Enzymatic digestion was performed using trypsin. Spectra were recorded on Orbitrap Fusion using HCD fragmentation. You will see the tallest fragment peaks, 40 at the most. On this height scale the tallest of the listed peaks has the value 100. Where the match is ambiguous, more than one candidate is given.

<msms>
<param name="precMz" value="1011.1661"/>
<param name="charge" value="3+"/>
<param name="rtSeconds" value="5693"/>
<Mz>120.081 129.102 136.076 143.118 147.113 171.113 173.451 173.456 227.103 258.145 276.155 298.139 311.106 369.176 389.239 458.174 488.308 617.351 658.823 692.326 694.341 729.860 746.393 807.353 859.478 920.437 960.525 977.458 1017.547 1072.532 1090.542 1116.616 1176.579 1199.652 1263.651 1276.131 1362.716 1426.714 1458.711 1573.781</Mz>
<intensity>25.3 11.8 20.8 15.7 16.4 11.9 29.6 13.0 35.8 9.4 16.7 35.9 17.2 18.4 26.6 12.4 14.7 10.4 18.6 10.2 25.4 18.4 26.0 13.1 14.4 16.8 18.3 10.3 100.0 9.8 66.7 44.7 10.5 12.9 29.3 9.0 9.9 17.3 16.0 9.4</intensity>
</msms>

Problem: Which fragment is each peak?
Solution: y(1) +K = 147.113; y(2) +E = 276.155; y(3) +I = 389.239; y(4) +V = 488.308; y(5) +E = 617.351; y(6) +E = 746.393; y(7) +I = 859.478; y(8) +T = 960.525; y(9) +G = 1017.547; y(10) +V = 1116.616; y(11) +M[Oxidation] = 1263.651; y(12) +Y = 1426.714; y(13) +F = 1573.781; b(2) +GI = 171.113; b(9) = 977.458; b(10) +L = 1090.542; b(12)++ +PE = 658.823; b(13)++ +A = 694.341; b(14) +A = 1458.711; b(14)++ = 729.860; y(1)-H2O = 129.102; y(2)-H2O = 258.145; y(11)-CH4SO = 1199.652; y(12)-CH4SO = 1362.716; b(10)-H2O = 1072.532; a(2) = 143.118; int PE = 227.103; int PEA = 298.139; int YM[Oxidation] = 311.106; int PEAA = 369.176; int FYM[Oxidation] = 458.174; F immonium = 120.081; Y immonium = 136.076

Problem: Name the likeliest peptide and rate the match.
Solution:
#1 GILDGKYDDLPEAAFYM[Oxidation]VGTIEEVIEK, probability 99%

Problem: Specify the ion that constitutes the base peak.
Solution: The peak at m/z 1017.547 belongs to y(9), i.e. the last 9 residues (GTIEEVIEK), charge 1+.

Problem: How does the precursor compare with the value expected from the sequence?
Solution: A theoretical m/z of 1011.1667 puts the error at -0.6 ppm.

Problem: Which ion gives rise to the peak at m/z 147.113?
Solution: m/z 147.113 corresponds to y(1), i.e. the last residue (K), charge 1+.